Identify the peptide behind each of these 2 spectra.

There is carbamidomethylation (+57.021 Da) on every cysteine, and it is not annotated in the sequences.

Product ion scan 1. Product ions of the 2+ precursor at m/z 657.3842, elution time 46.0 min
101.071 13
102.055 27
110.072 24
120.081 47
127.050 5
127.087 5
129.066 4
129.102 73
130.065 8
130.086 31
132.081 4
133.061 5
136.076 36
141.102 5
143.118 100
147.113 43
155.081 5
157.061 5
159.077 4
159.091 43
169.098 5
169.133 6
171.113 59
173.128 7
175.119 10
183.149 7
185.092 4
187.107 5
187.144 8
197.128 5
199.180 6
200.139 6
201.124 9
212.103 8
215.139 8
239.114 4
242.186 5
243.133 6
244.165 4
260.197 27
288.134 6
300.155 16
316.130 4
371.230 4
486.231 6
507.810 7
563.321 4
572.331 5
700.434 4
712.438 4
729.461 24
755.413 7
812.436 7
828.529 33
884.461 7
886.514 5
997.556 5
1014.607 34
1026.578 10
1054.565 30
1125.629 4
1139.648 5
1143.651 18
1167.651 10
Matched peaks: 147.113 y1, 260.197 y2, 729.461 y6, 828.529 y7, 1014.607 y8, 507.810 y8++, 1143.651 y9, 572.331 y9++, 171.113 b2, 300.155 b3, 486.231 b4, 1054.565 b9, 1167.651 b10, 129.102 y1-H2O, 130.086 y1-NH3, 242.186 y2-H2O, 712.438 y6-NH3, 563.321 y9-H2O++, 143.118 a2, 1026.578 a9, 215.139 LE-CO internal, 243.133 LE internal, 288.134 EW-CO internal, 316.130 EW internal, 102.055 immonium E, 159.091 immonium W
Best candidate: GLEWVAEIRLK (prob. 0.99)
Precursor mass error: +2.7 ppm
Share of listed intensity explained: 67%

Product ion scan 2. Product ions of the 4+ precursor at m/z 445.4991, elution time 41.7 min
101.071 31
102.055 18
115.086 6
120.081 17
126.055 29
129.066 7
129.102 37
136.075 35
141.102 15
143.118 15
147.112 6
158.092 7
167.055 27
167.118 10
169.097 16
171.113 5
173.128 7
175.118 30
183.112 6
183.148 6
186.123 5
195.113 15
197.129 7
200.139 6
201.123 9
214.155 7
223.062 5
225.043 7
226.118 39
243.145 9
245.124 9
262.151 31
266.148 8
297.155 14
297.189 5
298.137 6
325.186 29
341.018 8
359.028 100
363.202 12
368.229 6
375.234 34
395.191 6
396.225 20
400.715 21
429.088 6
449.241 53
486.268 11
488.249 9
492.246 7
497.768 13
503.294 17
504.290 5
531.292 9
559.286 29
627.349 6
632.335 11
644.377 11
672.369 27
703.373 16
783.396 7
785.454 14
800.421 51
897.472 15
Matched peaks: 175.118 y1, 262.151 y2, 375.234 y3, 503.294 y4, 632.335 y5, 703.373 y6, 800.421 y7, 400.715 y7++, 897.472 y8, 449.241 y8++, 497.768 y9++, 169.097 b2, 297.155 b3, 396.225 b4, 559.286 b5, 672.369 b6, 785.454 b7, 158.092 y1-NH3, 245.124 y2-NH3, 486.268 y4-NH3, 243.145 y4-H2O++, 783.396 y7-NH3, 141.102 a2, 368.229 a4, 531.292 a5, 644.377 a6, 167.118 PP-CO internal, 173.128 LS-CO internal, 183.112 LS-H2O internal, 195.113 PP internal, 201.123 LS internal, 226.118 PQ internal, 266.148 PPA internal, 298.137 PAE internal, 325.186 PQV internal, 363.202 PPPA internal, 395.191 PPAE internal, 488.249 PQVY internal, 492.246 PPPAE internal, 101.071 immonium Q, 102.055 immonium E, 136.075 immonium Y
Best candidate: APQVYILPPPAEQLSR (prob. 0.99)
Precursor mass error: -3.0 ppm
Share of listed intensity explained: 70%

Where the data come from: The sample analysed here came from Homo sapiens. HEK-293T lysates (NP-40 buffer) immunoprecipitated with anti-Flag and protein A/G magnetic beads; eluate run on 15% SDS-PAGE, Coomassie-stained band excised, in-gel digested, LC-MS/MS on Q Exactive. Proteolysis was carried out with trypsin. Acquisition: HCD on Q Exactive.